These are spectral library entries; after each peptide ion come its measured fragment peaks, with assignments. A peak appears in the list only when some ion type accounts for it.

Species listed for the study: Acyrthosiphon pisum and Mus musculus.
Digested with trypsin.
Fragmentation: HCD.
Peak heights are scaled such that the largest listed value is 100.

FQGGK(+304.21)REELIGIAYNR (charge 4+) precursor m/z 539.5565
120.081	100	Imm-F
136.076	39	Imm-Y
143.118	22	internal IG-CO
158.092	6	y1-NH3
171.113	8	internal IG
175.119	28	y1
207.113	11	internal AY-CO
235.108	5	internal AY
272.136	14	y2-NH3
276.134	7	b2
289.162	11	y2
305.215	11	tag ion
435.199	6	y3-NH3
452.226	40	y3
506.235	6	y4-NH3
523.263	98	y4
618.837	75	b8 2+
627.361	24	y14 3+
636.346	15	y5
670.047	7	y15 3+
675.379	55	b9 2+
693.368	81	y6
731.921	15	b10 2+
760.431	57	b11 2+
806.453	9	y7
Match probability: 0.99